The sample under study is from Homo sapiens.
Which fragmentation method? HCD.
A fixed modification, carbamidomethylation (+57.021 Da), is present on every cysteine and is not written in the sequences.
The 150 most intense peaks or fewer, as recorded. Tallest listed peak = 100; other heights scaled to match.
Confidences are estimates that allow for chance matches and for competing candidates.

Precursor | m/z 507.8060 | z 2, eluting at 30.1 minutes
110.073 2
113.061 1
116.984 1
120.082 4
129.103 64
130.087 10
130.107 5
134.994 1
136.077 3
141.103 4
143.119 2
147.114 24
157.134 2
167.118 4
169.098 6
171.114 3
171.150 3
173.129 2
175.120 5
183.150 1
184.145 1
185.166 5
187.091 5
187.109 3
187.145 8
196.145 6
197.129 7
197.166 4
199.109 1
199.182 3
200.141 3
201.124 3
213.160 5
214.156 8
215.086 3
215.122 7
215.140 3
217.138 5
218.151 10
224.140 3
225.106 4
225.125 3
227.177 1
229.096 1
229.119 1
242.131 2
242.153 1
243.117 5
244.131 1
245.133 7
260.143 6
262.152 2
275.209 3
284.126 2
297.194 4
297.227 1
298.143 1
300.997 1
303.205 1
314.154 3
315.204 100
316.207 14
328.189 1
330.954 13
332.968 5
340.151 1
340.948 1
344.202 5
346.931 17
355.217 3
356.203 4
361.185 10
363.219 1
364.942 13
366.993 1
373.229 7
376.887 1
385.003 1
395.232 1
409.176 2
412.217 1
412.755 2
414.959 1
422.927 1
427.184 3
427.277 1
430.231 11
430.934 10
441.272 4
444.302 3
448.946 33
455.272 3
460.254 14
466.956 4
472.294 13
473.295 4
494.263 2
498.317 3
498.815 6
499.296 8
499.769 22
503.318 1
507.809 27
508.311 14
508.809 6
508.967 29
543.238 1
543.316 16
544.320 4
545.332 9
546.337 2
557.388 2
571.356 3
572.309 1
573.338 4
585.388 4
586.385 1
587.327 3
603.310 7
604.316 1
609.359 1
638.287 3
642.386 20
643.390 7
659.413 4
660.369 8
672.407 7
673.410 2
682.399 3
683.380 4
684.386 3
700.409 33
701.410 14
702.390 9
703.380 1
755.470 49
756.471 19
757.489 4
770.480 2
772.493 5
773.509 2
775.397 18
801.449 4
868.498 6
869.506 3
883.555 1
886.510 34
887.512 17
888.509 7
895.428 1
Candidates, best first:
* KMLVIDPAK | 99%
Modified residues: none | Elemental formula: C46H83N11O12S | Calculated monoisotopic mass: 1013.5943 Da | Error: +3.1 ppm | Share of listed intensity explained: 60% | Backbone bonds with an ion: 8 of 8
Labelled peaks:
147.114	y1 +K
218.151	y2 +A
315.204	y3 +P
430.231	y4 +D
543.316	y5 +I
642.386	y6 +V
755.470	y7 +L
886.510	y8 +M
260.143	b2 +KM
373.229	b3 +L
472.294	b4 +V
700.409	b6 +ID
868.498	b8 +PA
129.103	y1-H2O
130.087	y1-NH3
200.141	y2-H2O
201.124	y2-NH3
297.194	y3-H2O
412.217	y4-H2O
242.131	b2-H2O
243.117	b2-NH3
355.217	b3-H2O
356.203	b3-NH3
455.272	b4-NH3
682.399	b6-H2O
683.380	b6-NH3
444.302	a4
499.296	parent-NH3(2+)
507.809	parent(2+)
141.103	internal-PA-CO
169.098	internal-PA
185.166	internal-LV-CO
213.160	internal-LV
217.138	internal-ML-CO
229.119	internal-ID
245.133	internal-ML
284.126	internal-DPA
328.189	internal-VID
344.202	internal-MLV
441.272	internal-LVID
130.107	y1-H2O M+1
316.207	y3 M+1
473.295	b4 M+1
508.311	parent(2+) M+1
508.809	parent(2+) M+2
544.320	y5 M+1
643.390	y6 M+1
684.386	b6-NH3 M+1
701.410	b6 M+1
756.471	y7 M+1
869.506	b8 M+1
887.512	y8 M+1
888.509	y8 M+2